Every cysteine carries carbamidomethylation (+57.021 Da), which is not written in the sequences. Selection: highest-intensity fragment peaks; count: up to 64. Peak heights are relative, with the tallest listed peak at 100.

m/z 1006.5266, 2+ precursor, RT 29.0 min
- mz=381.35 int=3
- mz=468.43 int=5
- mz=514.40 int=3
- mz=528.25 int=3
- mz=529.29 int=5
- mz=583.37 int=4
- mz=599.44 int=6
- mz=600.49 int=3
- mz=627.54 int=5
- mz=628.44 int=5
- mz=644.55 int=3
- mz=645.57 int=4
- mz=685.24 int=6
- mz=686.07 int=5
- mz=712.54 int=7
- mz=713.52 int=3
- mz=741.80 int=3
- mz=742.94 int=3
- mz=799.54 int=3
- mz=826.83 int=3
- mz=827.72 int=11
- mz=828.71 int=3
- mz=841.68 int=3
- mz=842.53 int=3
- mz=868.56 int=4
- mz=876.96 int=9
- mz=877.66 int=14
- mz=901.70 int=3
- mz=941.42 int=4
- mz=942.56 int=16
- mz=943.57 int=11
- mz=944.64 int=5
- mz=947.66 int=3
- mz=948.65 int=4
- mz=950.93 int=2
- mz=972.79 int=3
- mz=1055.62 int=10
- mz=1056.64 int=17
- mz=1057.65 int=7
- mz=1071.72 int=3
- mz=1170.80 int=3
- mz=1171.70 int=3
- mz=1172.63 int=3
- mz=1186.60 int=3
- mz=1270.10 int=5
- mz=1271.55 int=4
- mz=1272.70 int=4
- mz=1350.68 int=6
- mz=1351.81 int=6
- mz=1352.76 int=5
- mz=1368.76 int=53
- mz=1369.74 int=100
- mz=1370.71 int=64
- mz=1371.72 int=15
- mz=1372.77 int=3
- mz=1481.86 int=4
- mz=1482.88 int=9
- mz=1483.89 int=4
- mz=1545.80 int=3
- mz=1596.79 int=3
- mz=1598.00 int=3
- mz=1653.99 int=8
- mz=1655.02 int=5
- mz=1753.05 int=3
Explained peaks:
y3 +FK(+8)R(+10) 468.43
y4 +D 583.37
y5 +E 712.54
y6 +E 841.68
y7 +T 942.56
y8 +I 1055.62
y9 +D 1170.80
y10 +T 1271.55
y11 +P 1368.76
y12 +L 1481.86
b6 644.55
y11-H2O 1350.68
y11-NH3 1351.81
b5-NH3 514.40
y7 13C 943.57
y11-NH3 13C 1352.76
Putative IDs:
1. LFVGNLPTDITEEDFK(+8)R(+10) (99%)
Mods: a heavy SILAC label on K16 and a heavy SILAC label on R17 | Chemical formula: C78[13C]12H140N16[15N]6O29 | Precursor mass error: +0.3 ppm | Cleavages seen: 10 of 16 | Precursor neutral mass: 2011.039 Da

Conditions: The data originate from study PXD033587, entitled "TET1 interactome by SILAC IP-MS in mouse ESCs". The material is from Mus musculus. Sample conditions: material: embryonic stem cells; silac mix: empty vector IP (light) vs Tet1 FLAG IP (heavy). Proteolysis: trypsin. MS/MS on LTQ Orbitrap Velos, fragmentation by CID. Low-resolution MS/MS; allow 0.5 m/z on fragment masses.